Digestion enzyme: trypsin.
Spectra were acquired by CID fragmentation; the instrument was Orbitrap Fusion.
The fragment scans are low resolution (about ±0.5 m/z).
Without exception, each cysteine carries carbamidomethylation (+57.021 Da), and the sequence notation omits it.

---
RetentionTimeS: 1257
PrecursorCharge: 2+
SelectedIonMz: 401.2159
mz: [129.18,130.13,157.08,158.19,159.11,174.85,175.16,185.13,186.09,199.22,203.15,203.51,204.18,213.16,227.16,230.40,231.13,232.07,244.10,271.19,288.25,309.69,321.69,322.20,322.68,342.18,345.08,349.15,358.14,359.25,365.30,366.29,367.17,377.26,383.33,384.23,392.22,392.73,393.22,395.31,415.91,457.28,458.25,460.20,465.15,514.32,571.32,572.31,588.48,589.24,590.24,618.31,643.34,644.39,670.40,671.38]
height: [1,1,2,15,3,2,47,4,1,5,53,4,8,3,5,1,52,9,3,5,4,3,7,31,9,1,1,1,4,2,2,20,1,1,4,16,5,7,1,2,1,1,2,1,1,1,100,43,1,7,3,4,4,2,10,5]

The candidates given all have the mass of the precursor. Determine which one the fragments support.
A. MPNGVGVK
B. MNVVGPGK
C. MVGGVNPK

C - MVGGVNPK. The b and y ion matches total 2 for A, 5 for B and 9 for C.

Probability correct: 99%
Peak annotations: 571.32 is y6; 203.15 is a2; 231.13 is b2; 572.31 is y6 isotope; 670.40 is y7; 392.22 is p-H2O++; 671.38 is y7 isotope; 227.16 is y2-NH3; 358.14 is y3; 288.25 is b3; 213.16 is b2-H2O; 244.10 is y2